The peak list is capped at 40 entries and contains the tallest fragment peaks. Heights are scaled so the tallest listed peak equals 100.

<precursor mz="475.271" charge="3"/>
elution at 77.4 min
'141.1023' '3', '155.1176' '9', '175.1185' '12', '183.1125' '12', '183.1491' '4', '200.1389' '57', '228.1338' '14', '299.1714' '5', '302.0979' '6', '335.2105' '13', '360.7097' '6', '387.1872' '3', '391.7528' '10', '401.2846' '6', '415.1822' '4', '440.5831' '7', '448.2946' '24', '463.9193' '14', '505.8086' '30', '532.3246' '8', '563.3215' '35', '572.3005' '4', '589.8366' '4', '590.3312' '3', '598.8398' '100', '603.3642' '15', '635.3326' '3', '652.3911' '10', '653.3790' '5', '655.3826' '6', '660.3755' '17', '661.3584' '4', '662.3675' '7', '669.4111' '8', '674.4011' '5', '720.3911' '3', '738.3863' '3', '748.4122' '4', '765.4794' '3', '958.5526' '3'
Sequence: NLADDILPQLRR
Posterior probability: 99%
Modified residues: none
Molecular formula: C61H106N20O19
Monoisotopic mass: 1422.7943 Da
Backbone bonds with an ion: 8 of 11
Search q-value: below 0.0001
Neutral mass: 1422.791 Da
Residues whose order the peaks leave open: P8-R11
Marked peaks: 175.1185: y(1); 200.1389: a(2); 228.1338: b(2); 299.1714: b(3); 302.0979: int. ADD; 335.2105: y(5)²⁺; 391.7528: y(6)²⁺; 415.1822: int. LADD; 448.2946: y(7)²⁺; 505.8086: y(8)²⁺; 563.3215: y(9)²⁺; 589.8366: y(10)-H2O²⁺; 590.3312: y(10)-NH3²⁺; 598.8398: y(10)²⁺; 652.3911: y(5)-NH3; 655.3826: y(11)²⁺; 669.4111: y(5)
Likely also present: VGIGHGNLAAMLLR, charge 3, m/z 474.61; its peaks: 401.2846: y(3); 532.3246: y(4); 603.3642: y(5); 674.4011: y(6); 748.4122: b(8); 958.5526: y(9)

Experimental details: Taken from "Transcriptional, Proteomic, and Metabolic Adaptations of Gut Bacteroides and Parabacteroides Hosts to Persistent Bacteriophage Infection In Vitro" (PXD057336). Digestion was done with trypsin. MS/MS on Orbitrap Exploris 480, fragmentation by HCD.